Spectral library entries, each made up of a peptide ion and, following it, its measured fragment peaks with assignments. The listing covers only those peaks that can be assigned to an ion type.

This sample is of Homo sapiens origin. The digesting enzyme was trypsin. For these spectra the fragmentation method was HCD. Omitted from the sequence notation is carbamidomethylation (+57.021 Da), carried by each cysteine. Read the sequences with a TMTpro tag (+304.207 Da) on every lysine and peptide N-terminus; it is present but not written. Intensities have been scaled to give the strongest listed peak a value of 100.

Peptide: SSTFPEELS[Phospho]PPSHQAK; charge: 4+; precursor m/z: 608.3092
120.08 100 imm. F
199.11 15 internal PE-CO
227.10 20 internal PE
305.21 10 whole tag
356.14 11 internal PEE
392.24 8 b_1
394.24 4 y_4(2+)
451.32 17 y_1
461.27 5 b_2-H2O
479.28 13 b_2
486.28 5 y_6(2+)
522.36 16 y_2
534.81 55 y_7(2+)
552.33 13 a_3
562.31 30 b_3-H2O
568.61 6 y_12(3+)
569.32 13 y_8-H3PO4(2+)
580.32 50 b_3
625.86 11 y_9-H3PO4(2+)
650.41 11 y_3
690.38 5 y_10-H3PO4(2+)
699.40 17 a_4
709.38 9 b_4-H2O
727.39 31 b_4
754.90 11 y_11-H3PO4(2+)
787.47 4 y_4
803.43 21 y_12-H3PO4(2+)
874.50 4 y_5
971.56 8 y_6
1068.61 5 y_7
Confidence: 99%